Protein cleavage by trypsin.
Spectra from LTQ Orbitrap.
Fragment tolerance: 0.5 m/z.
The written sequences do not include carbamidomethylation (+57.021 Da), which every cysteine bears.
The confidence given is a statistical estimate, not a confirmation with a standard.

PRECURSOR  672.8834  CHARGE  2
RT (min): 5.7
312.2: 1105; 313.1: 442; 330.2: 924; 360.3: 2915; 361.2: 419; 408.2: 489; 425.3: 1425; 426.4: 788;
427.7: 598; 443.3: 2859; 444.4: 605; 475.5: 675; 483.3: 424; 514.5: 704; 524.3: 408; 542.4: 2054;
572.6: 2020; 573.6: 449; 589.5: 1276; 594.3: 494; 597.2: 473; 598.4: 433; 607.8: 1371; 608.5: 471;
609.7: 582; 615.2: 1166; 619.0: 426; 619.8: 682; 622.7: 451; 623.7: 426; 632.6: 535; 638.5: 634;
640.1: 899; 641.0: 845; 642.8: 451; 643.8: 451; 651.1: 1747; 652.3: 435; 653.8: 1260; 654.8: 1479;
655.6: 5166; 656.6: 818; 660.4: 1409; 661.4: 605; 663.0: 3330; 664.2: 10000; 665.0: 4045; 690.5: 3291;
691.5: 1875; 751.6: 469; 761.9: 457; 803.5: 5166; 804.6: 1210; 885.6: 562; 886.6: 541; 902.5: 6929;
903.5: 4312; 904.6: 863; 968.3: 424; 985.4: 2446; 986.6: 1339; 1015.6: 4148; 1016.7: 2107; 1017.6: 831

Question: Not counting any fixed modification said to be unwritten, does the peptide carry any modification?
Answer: No modification to report.

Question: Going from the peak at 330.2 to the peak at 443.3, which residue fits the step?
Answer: Gap: 113.1 | Match: leucine or isoleucine (L/I) | Residue mass: 113.1

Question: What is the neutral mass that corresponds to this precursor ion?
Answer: 1343.752 Da [(m/z − 1.00728) × 2].

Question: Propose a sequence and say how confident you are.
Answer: {"SNKIVITNDKGR": "99%"}

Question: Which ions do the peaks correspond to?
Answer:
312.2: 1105 b3-H2O+; 313.1: 442 unassigned; 330.2: 924 b3+; 360.3: 2915 y3+; 361.2: 419 y3+ iso1; 408.2: 489 unassigned; 425.3: 1425 b4-H2O+; 426.4: 788 unassigned;
427.7: 598 unassigned; 443.3: 2859 b4+; 444.4: 605 b4+ iso1; 475.5: 675 unassigned; 483.3: 424 unassigned; 514.5: 704 a5+; 524.3: 408 b5-H2O+; 542.4: 2054 b5+;
572.6: 2020 y10++; 573.6: 449 unassigned; 589.5: 1276 y5+; 594.3: 494 unassigned; 597.2: 473 unassigned; 598.4: 433 unassigned; 607.8: 1371 unassigned; 608.5: 471 unassigned;
609.7: 582 unassigned; 615.2: 1166 unassigned; 619.0: 426 unassigned; 619.8: 682 unassigned; 622.7: 451 unassigned; 623.7: 426 unassigned; 632.6: 535 unassigned; 638.5: 634 b6-NH3+;
640.1: 899 unassigned; 641.0: 845 unassigned; 642.8: 451 unassigned; 643.8: 451 unassigned; 651.1: 1747 unassigned; 652.3: 435 unassigned; 653.8: 1260 unassigned; 654.8: 1479 unassigned;
655.6: 5166 b6+; 656.6: 818 b6+ iso1; 660.4: 1409 unassigned; 661.4: 605 unassigned; 663.0: 3330 unassigned; 664.2: 10000 p-H2O++; 665.0: 4045 unassigned; 690.5: 3291 y6+;
691.5: 1875 y6+ iso1; 751.6: 469 unassigned; 761.9: 457 unassigned; 803.5: 5166 y7+; 804.6: 1210 y7+ iso1; 885.6: 562 y8-NH3+; 886.6: 541 unassigned; 902.5: 6929 y8+;
903.5: 4312 y8+ iso1; 904.6: 863 unassigned; 968.3: 424 unassigned; 985.4: 2446 b9+; 986.6: 1339 b9+ iso1; 1015.6: 4148 y9+; 1016.7: 2107 y9+ iso1; 1017.6: 831 unassigned

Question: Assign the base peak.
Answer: Peak at m/z 664.2, assigned p-H2O++: the whole peptide after loss of water.